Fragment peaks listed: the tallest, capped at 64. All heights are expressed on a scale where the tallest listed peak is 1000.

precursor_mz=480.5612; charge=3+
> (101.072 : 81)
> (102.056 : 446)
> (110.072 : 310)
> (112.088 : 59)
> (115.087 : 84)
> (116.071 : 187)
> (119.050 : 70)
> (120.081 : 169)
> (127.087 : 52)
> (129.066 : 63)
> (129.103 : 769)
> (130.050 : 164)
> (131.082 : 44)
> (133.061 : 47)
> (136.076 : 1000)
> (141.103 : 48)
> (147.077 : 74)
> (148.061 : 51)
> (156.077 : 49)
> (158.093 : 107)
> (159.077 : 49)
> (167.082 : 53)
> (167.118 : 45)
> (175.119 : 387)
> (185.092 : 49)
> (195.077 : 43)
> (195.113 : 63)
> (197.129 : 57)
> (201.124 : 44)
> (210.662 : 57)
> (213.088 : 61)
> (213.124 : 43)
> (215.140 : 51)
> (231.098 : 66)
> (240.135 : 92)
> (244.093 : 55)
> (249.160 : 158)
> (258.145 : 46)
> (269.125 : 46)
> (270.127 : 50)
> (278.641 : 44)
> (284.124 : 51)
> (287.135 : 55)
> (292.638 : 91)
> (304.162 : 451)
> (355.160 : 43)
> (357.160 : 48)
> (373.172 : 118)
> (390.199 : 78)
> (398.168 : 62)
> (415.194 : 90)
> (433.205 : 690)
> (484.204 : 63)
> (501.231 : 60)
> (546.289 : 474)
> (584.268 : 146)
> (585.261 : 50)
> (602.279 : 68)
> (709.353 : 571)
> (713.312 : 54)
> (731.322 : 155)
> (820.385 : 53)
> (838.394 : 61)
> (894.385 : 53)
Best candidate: KEDQTEYIEER, probability 0.50; else KEDQTEYLEER, probability 0.50
Matched peaks under the best match: 101.072 imm. Q; 102.056 imm. E; 112.088 imm. R-NH3; 136.076 imm. Y; 158.093 y1-NH3; 175.119 y1; 213.088 internal-TE-H2O; 231.098 internal-TE; 240.135 b2-H2O; 244.093 internal-DQ; 258.145 b2; 287.135 y2-NH3; 292.638 b5-H2O++; 304.162 y2; 355.160 b3-H2O; 357.160 b6-H2O++; 373.172 b3; 415.194 y3-H2O; 433.205 y3; 484.204 b4-NH3; 501.231 b4; 546.289 y4; 584.268 b5-H2O; 602.279 b5; 709.353 y5; 713.312 b6-H2O; 731.322 b6; 820.385 y6-H2O; 838.394 y6; 894.385 b7

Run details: The sample comes from Macrostomum lignano. Recorded for this sample: strain: DV1; material: tail tissue; extract: deglycosylated. Peptides were generated by digestion with Lys-N. MS/MS on Q Exactive, fragmentation by HCD.